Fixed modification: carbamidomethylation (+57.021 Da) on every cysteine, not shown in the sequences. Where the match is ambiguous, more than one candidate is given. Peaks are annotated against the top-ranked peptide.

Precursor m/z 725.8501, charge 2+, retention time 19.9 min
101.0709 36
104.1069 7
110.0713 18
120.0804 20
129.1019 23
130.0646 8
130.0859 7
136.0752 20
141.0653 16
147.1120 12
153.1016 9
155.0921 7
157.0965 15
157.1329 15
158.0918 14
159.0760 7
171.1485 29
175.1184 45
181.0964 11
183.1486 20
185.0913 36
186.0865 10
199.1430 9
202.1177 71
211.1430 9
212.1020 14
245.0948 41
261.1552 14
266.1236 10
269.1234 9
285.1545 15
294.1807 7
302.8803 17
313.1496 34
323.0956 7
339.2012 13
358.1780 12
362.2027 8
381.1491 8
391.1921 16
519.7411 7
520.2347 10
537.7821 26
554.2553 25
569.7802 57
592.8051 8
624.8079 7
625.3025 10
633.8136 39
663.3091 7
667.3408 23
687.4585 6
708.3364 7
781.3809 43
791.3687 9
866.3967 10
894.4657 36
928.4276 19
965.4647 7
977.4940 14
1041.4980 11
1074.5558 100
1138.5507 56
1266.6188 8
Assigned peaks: y1 +R (175.12); y3 +TD (391.19); y4 +Y (554.26); y5 +L (667.34); y6 +N (781.38); y7 +I (894.47); y8 +M(ox) (1041.50); y9 +P (1138.55); y9++ (569.78); y10 +Q (1266.62); y10++ (633.81); b2 +(+26)-TG (185.09); b3 +Q (313.15); y1-NH3 (158.09); y9-CH4SO (1074.56); y9-CH4SO++ (537.78); y10-H2O++ (624.81); a2 (157.10); a3 (285.15); internal GQ (186.09); internal PM(ox) (245.09); internal PM(ox)I (358.18); immonium Q (101.07); immonium Y (136.08)
Best match: (+26)-TGQPM(ox)INLYTDR
Chance of being right: 0.75
Also possible: none in contention

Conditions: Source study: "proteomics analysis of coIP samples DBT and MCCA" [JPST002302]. The specimen is from Mus musculus. Recorded for this sample: genotype: wild type; treatment: anti-MCCA antibody pull-down. enzyme=trypsin. MS2 spectra: HCD, acquired on Q Exactive.